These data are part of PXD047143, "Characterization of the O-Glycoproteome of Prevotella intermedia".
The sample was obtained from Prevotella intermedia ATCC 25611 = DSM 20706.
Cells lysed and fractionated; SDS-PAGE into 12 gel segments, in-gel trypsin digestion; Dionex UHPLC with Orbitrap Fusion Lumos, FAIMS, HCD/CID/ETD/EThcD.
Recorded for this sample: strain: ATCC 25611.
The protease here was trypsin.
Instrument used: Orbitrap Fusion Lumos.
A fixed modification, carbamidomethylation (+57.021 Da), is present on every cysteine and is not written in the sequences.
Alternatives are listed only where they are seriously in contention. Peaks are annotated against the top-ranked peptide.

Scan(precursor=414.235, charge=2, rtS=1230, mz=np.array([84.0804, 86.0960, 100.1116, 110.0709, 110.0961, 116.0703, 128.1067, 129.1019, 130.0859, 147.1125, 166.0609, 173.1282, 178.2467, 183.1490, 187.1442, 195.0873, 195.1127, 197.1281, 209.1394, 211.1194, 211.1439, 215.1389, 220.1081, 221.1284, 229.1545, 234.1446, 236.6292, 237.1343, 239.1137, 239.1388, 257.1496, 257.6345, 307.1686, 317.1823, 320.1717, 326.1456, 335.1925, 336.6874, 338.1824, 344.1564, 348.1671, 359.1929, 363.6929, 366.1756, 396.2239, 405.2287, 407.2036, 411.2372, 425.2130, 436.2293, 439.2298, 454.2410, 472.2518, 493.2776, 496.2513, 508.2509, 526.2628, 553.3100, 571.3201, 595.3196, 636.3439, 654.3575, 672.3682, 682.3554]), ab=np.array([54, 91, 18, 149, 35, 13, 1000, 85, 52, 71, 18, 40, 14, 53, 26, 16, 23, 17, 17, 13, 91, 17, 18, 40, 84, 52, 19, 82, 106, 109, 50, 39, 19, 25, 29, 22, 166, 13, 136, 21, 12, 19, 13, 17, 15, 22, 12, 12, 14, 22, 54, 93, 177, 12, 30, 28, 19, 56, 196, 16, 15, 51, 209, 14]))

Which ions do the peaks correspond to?
imm(K-NH3) (84.0804) | imm(L/I) (86.0960) | imm(H) (110.0709) | a_1 (128.1067) | y_1-H2O (129.1019) | y_1-NH3 (130.0859) | y_1 (147.1125) | internal-VH-CO (209.1394) | internal-HT-CO (211.1194) | a_2 (229.1545) | y_2 (234.1446) | y_4++ (236.6292) | internal-VH (237.1343) | internal-HT (239.1137) | b_2-H2O (239.1388) | b_2 (257.1496) | y_3-H2O (317.1823) | internal-TVH-H2O (320.1717) | internal-HTS (326.1456) | y_3 (335.1925) | y_6++ (336.6874) | internal-TVH (338.1824) | parent-H2O++ (405.2287) | internal-VHTS (425.2130) | internal-TVHT (439.2298) | y_4-H2O (454.2410) | y_4 (472.2518) | b_4 (493.2776) | y_5-H2O (553.3100) | y_5 (571.3201) | y_6-H2O (654.3575) | y_6 (672.3682)

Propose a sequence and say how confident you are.
[+42.0106]-LTVHTSK - fairly confident

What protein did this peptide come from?
Peptidase (CLI71_03815, A0A2A6EGU5), residues 904 to 910 (shared; other genes: 11).

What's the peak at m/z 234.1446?
m/z 234.1446 represents y_2, namely the last 2 residues (SK), charge 1+.

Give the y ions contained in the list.
y1, y2, y3, y4, y5 and y6.

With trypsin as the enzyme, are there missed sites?
No.